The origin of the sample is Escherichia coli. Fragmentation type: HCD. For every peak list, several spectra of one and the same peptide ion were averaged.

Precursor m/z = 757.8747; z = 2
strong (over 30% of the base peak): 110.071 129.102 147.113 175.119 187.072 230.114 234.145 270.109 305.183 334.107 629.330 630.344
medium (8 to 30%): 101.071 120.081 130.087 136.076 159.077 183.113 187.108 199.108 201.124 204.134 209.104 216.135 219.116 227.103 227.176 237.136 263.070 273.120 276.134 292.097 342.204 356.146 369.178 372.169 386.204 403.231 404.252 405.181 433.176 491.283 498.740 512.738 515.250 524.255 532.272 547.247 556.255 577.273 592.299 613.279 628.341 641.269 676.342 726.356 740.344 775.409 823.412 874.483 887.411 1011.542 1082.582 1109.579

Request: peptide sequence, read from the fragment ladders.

The precursor m/z of 757.8747 at charge 2+ translates to a neutral mass of 1513.735 Da.

y ladder (C-terminus first), start = water + proton (19.018):
y1 147.113: +128.095 = K
y2 234.145: +87.032 = S
y3 305.183: +71.038 = A
y4 404.252: +99.069 = V
y5 491.283: +87.031 = S
y6 628.341: +137.058 = H
y7 775.409: +147.068 = F
y8 874.483: +99.074 = V
y9 1011.542: +137.059 = H
y10 1082.582: +71.040 = A
The whole peptide (MH+) lies 432.16 above the last y ion, matching a stretch of undetermined residues

b ions, from the N-terminus, starting at a proton (1.007):
b(n) 187.072: +186.065 = a gap (could be W, or A + D, or E + G, in either order)
b(n) 334.107: +147.035 = M(+15.99)
b(n) 433.176: +99.069 = V
b(n) 641.269: +208.093 = a gap (could be A + H, in either order)
b(n) 740.344: +99.075 = V
b(n) 887.411: +147.067 = F

Sequence with mass gaps: [186.065]M(ox)VAHVFHSVASK.

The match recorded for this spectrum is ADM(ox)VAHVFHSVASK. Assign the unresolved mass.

AD accounts for the 186.065 gap (calc. 186.064).
The whole peptide comes to 1513.735 Da, against 1513.735 measured.

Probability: 0.99
Marked peaks:
147.11,y1
234.15,y2
305.18,y3
404.25,y4
491.28,y5
628.34,y6
775.41,y7
874.48,y8
1011.54,y9
1082.58,y10
187.07,b2
334.11,b3
433.18,b4
641.27,b6
740.34,b7
887.41,b8
512.74,b9^2+
556.26,b10^2+
129.10,y1-H2O
130.09,y1-NH3
216.14,y2-H2O
270.11,b3-CH4SO
369.18,b4-CH4SO
577.27,b6-CH4SO
676.34,b7-CH4SO
823.41,b8-CH4SO
547.25,b10-H2O^2+
159.08,a2
405.18,a4
613.28,a6
187.11,internal-SV
209.10,internal-AH
237.14,internal-HV
263.07,internal-DM(ox)
372.17,internal-FHS
110.07,H immonium
120.08,F immonium